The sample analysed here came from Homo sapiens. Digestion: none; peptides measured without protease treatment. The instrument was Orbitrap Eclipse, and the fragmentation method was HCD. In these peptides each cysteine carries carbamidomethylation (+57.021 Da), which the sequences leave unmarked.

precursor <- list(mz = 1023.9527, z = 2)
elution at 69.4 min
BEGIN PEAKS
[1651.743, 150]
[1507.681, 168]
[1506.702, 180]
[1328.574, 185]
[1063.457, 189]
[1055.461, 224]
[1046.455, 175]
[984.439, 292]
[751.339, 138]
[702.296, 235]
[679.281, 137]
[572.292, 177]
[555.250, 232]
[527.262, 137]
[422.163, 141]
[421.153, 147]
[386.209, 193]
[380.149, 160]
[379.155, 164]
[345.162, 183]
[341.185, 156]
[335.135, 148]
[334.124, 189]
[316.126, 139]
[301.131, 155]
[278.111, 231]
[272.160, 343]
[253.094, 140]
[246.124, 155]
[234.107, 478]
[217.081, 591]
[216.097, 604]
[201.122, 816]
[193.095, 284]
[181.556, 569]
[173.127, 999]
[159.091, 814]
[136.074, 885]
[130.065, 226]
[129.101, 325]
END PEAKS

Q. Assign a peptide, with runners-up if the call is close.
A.
1) SLANWM(+15.99)CLAKWESGYNT (prob. 99%)

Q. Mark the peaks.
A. a2 173.13; immonium Y 136.07; b2 201.12; immonium W 159.09; y2-18 216.10; y2-17 217.08; y2 234.11; b3 272.16; y8 984.44; b6-17 702.30; b5-17 555.25; internal YN 278.11; y9 1055.46; b4 386.21; b9 1063.46; y11 1328.57; b12 1506.70; b5 572.29; b9-17 1046.46; y3-18 379.16; y3-17 380.15; internal GYN 335.14; internal M(+15.99)CL 421.15; internal SGYN 422.16; internal WE 316.13

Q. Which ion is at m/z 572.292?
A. That's b5 at m/z 572.292, in other words the first 5 residues (SLANW), charge 1+.

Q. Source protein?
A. Lysozyme C (LYZ, P61626), residues 42 to 58.

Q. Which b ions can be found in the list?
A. b2, b3, b4, b5, b9 and b12.